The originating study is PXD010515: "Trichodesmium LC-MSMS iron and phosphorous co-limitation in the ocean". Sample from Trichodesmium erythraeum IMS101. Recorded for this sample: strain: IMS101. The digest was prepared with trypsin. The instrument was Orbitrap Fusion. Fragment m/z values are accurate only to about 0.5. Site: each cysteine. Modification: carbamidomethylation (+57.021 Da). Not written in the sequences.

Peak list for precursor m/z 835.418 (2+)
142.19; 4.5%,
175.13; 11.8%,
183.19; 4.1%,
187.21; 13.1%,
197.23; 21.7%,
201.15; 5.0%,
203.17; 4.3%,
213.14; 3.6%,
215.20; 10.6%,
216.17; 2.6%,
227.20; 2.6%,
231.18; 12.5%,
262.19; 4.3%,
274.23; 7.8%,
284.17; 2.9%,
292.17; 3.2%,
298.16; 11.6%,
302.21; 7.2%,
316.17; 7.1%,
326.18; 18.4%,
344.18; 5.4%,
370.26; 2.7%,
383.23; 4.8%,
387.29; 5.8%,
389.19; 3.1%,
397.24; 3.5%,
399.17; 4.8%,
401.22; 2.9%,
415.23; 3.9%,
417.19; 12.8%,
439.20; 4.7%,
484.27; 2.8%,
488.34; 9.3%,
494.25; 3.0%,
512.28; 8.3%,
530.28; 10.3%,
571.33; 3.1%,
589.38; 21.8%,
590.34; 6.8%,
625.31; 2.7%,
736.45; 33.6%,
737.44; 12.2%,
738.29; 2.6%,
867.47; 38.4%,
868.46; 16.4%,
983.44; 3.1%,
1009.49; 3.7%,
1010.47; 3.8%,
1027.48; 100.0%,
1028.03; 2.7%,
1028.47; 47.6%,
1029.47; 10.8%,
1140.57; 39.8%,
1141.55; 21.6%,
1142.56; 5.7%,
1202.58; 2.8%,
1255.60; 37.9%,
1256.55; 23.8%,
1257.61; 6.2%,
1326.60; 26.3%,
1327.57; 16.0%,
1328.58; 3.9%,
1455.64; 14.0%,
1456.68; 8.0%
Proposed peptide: LTEADICMFTTLVR [99%]
Modified residues: only the fixed ones | Share of listed intensity explained: 75% | Bonds covered: 12 of 13 | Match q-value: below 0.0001 | Protein: Glutathione S-transferase-like (Tery_4511, Q10W78) | Protein positions: 229-242 | Taxon: Trichodesmium erythraeum | Neutral mass: 1668.821 Da
Fragment matches:
- y8, 1027.48
- y9, 1140.57
- y7, 867.47
- y10, 1255.60
- y6, 736.45
- y11, 1326.60
- y10 13C, 1256.55
- y5, 589.38
- b2-H2O, 197.23
- y9 13C, 1141.55
- b3-H2O, 326.18
- y7 13C, 868.46
- y11 13C, 1327.57
- y12, 1455.64
- a2, 187.21
- y6 13C, 737.44
- y1, 175.13
- b2, 215.20
- b5, 530.28
- y4, 488.34
- b5-H2O, 512.28
- y12 13C, 1456.68
- y2, 274.23
- a3, 316.17
- y5 13C, 590.34
- y3, 387.29
- b3, 344.18
- b4, 415.23
- y8-NH3, 1010.47
- y8-H2O, 1009.49
- b4-H2O, 397.24
- y5-H2O, 571.33
- b6-H2O, 625.31
- y3-NH3, 370.26